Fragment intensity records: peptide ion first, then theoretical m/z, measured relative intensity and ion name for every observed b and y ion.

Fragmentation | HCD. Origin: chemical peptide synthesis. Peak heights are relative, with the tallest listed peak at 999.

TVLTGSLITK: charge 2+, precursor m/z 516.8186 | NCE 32
1) 832.514/999 y8
2) 201.123/763 b2
3) 719.430/497 y7
4) 618.382/282 y6
5) 147.113/129 y1
6) 248.160/80 y2
7) 472.277/76 b5
8) 314.207/69 b3
9) 361.245/49 y3
10) 416.761/30 y8^2+
11) 415.255/20 b4
12) 561.361/18 y5

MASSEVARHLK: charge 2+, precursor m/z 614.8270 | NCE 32
1) 513.788/999 y9^2+
2) 1026.569/962 y9
3) 203.085/781 b2
4) 549.307/716 y10^2+
5) 485.232/625 b9^2+
6) 624.394/621 y5
7) 969.457/577 b9
8) 723.462/564 y6
9) 939.537/463 y8
10) 541.774/419 b10^2+
11) 147.113/411 y1
12) 260.197/373 y2
13) 832.398/358 b8
14) 852.505/336 y7
15) 1097.606/290 y10
16) 290.117/285 b3
17) 1082.541/251 b10
18) 470.272/225 y8^2+
19) 553.357/223 y4
20) 397.256/201 y3
21) 605.260/111 b6
22) 506.192/109 b5
23) 426.756/76 y7^2+
24) 362.235/43 y6^2+
25) 416.703/36 b8^2+
26) 377.149/20 b4

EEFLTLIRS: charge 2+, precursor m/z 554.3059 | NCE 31
1) 589.367/999 y5
2) 849.519/407 y7
3) 702.451/400 y6
4) 488.319/361 y4
5) 259.092/275 b2
6) 375.235/189 y3
7) 262.151/119 y2
8) 406.161/88 b3
9) 978.562/17 y8
10) 519.245/8 b4
11) 425.263/7 y7^2+
12) 351.729/6 y6^2+
13) 295.187/3 y5^2+
14) 244.663/2 y4^2+
15) 106.050/2 y1

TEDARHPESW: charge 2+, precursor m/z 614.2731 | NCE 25
1) 710.322/999 b6
2) 468.712/968 b8^2+
3) 512.228/955 b9^2+
4) 518.225/788 y4
5) 292.129/405 y2
6) 499.228/283 y8^2+
7) 936.417/262 b8
8) 997.449/261 y8
9) 573.263/217 b5
10) 231.098/197 b2
11) 441.714/147 y7^2+
12) 655.283/103 y5
13) 346.124/100 b3
14) 205.097/98 y1
15) 882.422/97 y7
16) 563.749/95 y9^2+
17) 811.385/53 y6
18) 1023.449/44 b9
19) 807.374/26 b7
20) 421.172/24 y3
21) 417.162/24 b4
22) 404.191/18 b7^2+
23) 355.664/15 b6^2+
24) 1126.491/15 y9
25) 406.196/7 y6^2+

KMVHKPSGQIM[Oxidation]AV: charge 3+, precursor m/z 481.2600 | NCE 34
1) 553.811/999 b10^2+
2) 497.269/862 b9^2+
3) 118.086/616 y1
4) 189.123/464 y2
5) 496.270/321 b4
6) 627.328/285 b11^2+
7) 662.847/131 b12^2+
8) 624.365/124 b5
9) 359.211/113 b3
10) 993.530/62 b9
11) 433.239/58 b8^2+
12) 312.686/54 b5^2+
13) 336.159/51 y3
14) 260.143/42 b2
15) 1106.614/22 b10
16) 361.213/19 b6^2+

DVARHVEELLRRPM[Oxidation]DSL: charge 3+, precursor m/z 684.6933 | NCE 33
1) 468.730/999 b8^2+
2) 132.102/737 y1
3) 215.103/714 b2
4) 579.300/698 b5
5) 110.071/668 imm(H)
6) 807.411/589 b7
7) 404.209/559 b7^2+
8) 442.241/528 b4
9) 623.335/521 y10^2+
10) 936.453/488 b8
11) 219.134/402 y2
12) 525.272/365 b9^2+
13) 558.813/352 y9^2+
14) 290.154/329 b5^2+
15) 659.865/299 b11^2+
16) 737.916/278 b12^2+
17) 805.920/230 y13^2+
18) 286.140/229 b3
19) 678.368/189 b6
20) 339.688/184 b6^2+
21) 734.350/117 y6
22) 578.249/113 y5

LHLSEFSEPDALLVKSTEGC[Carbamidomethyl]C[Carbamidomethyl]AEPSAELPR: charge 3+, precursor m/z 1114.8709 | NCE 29
1) 251.150/999 b2
2) 364.234/561 b3
3) 769.420/450 y7
4) 1200.580/342 y22^2+
5) 1490.189/272 y27^2+
6) 1546.731/272 y28^2+
7) 943.452/213 b8
8) 1346.583/204 y12
9) 727.377/180 b6
10) 1308.618/153 y24^2+
11) 1382.152/147 y25^2+
12) 1663.705/141 y15
13) 580.309/131 b5
14) 896.404/130 y16^2+
15) 272.172/110 y2
16) 1094.541/109 y20^2+
17) 385.256/99 y3
18) 1339.653/96 b12
19) 451.266/87 b4
20) 945.938/85 y17^2+
21) 1287.596/84 b23^2+
22) 1129.531/82 y10
23) 1551.805/81 b14
24) 1265.102/80 y23^2+
25) 1576.673/79 y14
26) 898.463/76 y8
27) 969.500/75 y9
28) 1226.569/70 b11
29) 1452.737/65 b13
30) 1475.625/65 y13
31) 1446.673/61 y26^2+
32) 1791.800/59 y16
33) 1002.480/56 y18^2+
34) 613.788/56 b11^2+
35) 814.409/55 b7
36) 670.330/53 b12^2+
37) 999.015/49 b18^2+
38) 1289.561/47 y11
39) 1155.532/46 b10
40) 726.872/37 b13^2+
41) 585.336/36 y5
42) 883.970/30 b16^2+
43) 514.298/30 y4
44) 175.119/28 y1
45) 1059.022/21 y19^2+
46) 776.406/21 b14^2+
47) 672.367/18 y6
48) 1027.526/17 b19^2+
49) 1223.075/15 b22^2+
50) 578.269/14 b10^2+
51) 934.494/11 b17^2+

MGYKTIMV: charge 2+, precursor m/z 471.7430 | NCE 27
1) 694.359/999 b6
2) 811.438/761 y7
3) 118.086/712 y1
4) 825.400/658 b7
5) 249.127/546 y2
6) 754.417/251 y6

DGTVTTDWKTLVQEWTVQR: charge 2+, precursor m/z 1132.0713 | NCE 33
1) 1259.674/999 y10
2) 946.474/723 y7
3) 1045.542/563 y8
4) 1158.627/446 y9
5) 1387.769/417 y11
6) 274.103/379 b3
7) 689.373/307 y5
8) 1573.849/237 y12
9) 818.416/222 y6
10) 945.989/200 y15^2+
11) 503.294/196 y4
12) 787.428/185 y12^2+
13) 1074.558/180 y18^2+
14) 175.119/142 y1
15) 373.172/140 b4
16) 1105.516/139 b10
17) 303.178/111 y2
18) 474.219/99 b5
19) 694.388/96 y11^2+
20) 1688.875/95 y13
21) 402.246/87 y3
22) 876.373/76 b8
23) 995.523/69 y16^2+
24) 895.465/69 y14^2+
25) 1789.923/68 y14
26) 1218.600/64 b11
27) 1890.971/49 y15
28) 575.267/46 b6
29) 1317.668/45 b12
30) 1046.047/39 y17^2+
31) 844.941/39 y13^2+
32) 1004.468/20 b9
33) 173.056/10 b2

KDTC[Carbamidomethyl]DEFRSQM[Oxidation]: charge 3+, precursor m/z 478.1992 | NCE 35
1) 166.053/999 y1
2) 620.234/773 b5
3) 684.313/401 y5
4) 634.272/341 b10^2+
5) 570.243/280 b9^2+
6) 537.245/276 y4
7) 244.129/272 b2
8) 526.727/262 b8^2+
9) 345.177/232 b3
10) 505.208/230 b4
11) 749.277/197 b6
12) 813.356/65 y6
13) 381.144/47 y3
14) 310.621/44 b5^2+
15) 896.345/40 b7
16) 928.383/30 y7
17) 294.112/27 y2
18) 342.660/21 y5^2+
19) 253.107/17 b4^2+
20) 173.092/11 b3^2+

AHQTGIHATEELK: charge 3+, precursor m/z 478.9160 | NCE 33
1) 209.103/999 b2
2) 147.113/443 y1
3) 260.197/429 y2
4) 414.217/272 y7^2+
5) 690.367/267 y6
6) 373.191/219 b7^2+
7) 608.315/197 b6
8) 619.330/178 y5
9) 588.276/150 b11^2+
10) 337.162/131 b3
11) 495.231/103 b5
12) 549.793/102 y10^2+
13) 523.754/96 b10^2+
14) 827.426/91 y7
15) 408.709/62 b8^2+
16) 459.233/56 b9^2+
17) 613.822/55 y11^2+
18) 389.239/48 y3
19) 518.282/41 y4
20) 499.269/31 y9^2+
21) 997.531/30 y9
22) 438.210/30 b4
23) 745.374/29 b7
24) 682.352/23 y12^2+
25) 816.411/13 b8
26) 1046.501/10 b10
27) 1175.544/9 b11
28) 1098.579/9 y10
29) 470.759/7 y8^2+
30) 644.818/6 b12^2+
31) 917.459/3 b9

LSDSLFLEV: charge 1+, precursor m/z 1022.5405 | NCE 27
1) 663.335/999 b6
2) 905.461/490 b8
3) 776.419/425 b7
4) 516.266/330 b5
5) 403.182/273 b4
6) 316.150/131 b3
7) 247.129/126 y2
8) 507.281/126 y4
9) 360.213/55 y3

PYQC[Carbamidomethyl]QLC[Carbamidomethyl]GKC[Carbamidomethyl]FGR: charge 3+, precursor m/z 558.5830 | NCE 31
1) 788.845/999 y12^2+
2) 643.284/741 y10^2+
3) 707.313/687 y11^2+
4) 884.387/545 y7
5) 724.356/490 y6
6) 539.240/466 y4
7) 261.123/318 b2
8) 175.119/240 y1
9) 997.471/218 y8
10) 389.182/195 b3
11) 442.697/185 y7^2+
12) 677.271/145 b5
13) 379.209/137 y3
14) 1285.560/126 y10
15) 1125.529/111 y9
16) 563.268/101 y9^2+
17) 232.140/100 y2
18) 499.239/95 y8^2+
19) 667.334/81 y5
20) 362.682/79 y6^2+
21) 790.355/74 b6
22) 334.171/40 y5^2+
23) 549.213/33 b4

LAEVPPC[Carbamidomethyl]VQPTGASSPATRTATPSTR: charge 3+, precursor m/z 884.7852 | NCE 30
1) 1120.558/999 y22^2+
2) 314.171/433 b3
3) 1072.032/206 y21^2+
4) 829.926/198 y17^2+
5) 185.128/197 b2
6) 893.956/91 y18^2+
7) 413.239/66 b4
8) 943.490/61 y19^2+
9) 1023.505/34 y20^2+
10) 733.384/23 y7
11) 175.119/21 y1
12) 510.292/19 b5
13) 781.400/18 y16^2+
14) 1234.614/18 y24^2+
15) 1170.092/18 y23^2+
16) 866.444/12 b8
17) 460.251/10 y4
18) 579.815/9 y11^2+